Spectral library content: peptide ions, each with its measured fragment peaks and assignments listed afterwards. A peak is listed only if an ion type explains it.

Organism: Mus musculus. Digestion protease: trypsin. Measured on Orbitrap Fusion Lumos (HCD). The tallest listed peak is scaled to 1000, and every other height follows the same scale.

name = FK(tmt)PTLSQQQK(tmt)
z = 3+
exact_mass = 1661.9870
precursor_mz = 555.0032
m/z;RA;annotation
120.081;89;F immonium
171.113;118;int(PT-CO)
181.097;204;int(PT-H2O)
199.108;144;int(PT)
216.098;62;int(SQ)
230.170;609;cleaved tag
376.276;529;y1
477.339;72;a2
487.308;173;y2-NH3
504.334;517;y2
505.334;1000;b2
614.381;72;y3-H2O
615.366;237;y3-NH3
632.393;391;y3
675.439;48;a4
685.423;93;b4-H2O
703.434;173;b4
743.424;195;y4-NH3
760.451;114;y4
788.523;87;a5
816.517;91;b5
830.456;123;y5-NH3
847.483;268;y5
885.539;50;b6-H2O
903.549;62;b6
960.566;53;y6
$$$$
Match confidence: very high